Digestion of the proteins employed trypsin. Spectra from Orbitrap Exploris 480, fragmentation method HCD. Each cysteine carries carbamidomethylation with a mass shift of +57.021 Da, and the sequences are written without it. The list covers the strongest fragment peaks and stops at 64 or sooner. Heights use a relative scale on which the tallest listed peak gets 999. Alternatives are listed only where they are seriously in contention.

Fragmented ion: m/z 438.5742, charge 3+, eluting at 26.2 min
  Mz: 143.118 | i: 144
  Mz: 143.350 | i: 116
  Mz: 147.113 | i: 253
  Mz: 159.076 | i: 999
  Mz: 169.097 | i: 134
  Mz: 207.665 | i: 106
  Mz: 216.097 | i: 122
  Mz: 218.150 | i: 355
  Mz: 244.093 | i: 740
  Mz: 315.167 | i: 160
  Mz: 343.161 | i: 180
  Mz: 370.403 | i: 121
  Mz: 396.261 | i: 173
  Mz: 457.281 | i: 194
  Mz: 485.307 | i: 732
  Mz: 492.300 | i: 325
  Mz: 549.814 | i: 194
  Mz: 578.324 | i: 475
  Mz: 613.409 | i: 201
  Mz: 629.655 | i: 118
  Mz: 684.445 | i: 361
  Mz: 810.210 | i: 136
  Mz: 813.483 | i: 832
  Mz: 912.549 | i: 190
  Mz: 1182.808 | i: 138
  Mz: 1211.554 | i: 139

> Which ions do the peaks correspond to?
159.076 b2; 813.483 y8; 244.093 internal AGD; 485.307 y5; 578.324 y12²⁺; 684.445 y7; 218.150 y2; 492.300 y10²⁺; 147.113 y1; 613.409 y6; 549.814 y11²⁺; 912.549 y9; 343.161 internal GDAV; 396.261 internal KPAV; 169.097 internal PA; 216.097 b3

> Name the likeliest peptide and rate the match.
- SAGDAVEAKPAVAK (0.90)
- SAGDAVEAKPAAVK (0.05)
More than one peptide fits the precursor and some of the fragments.

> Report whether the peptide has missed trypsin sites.
It has none.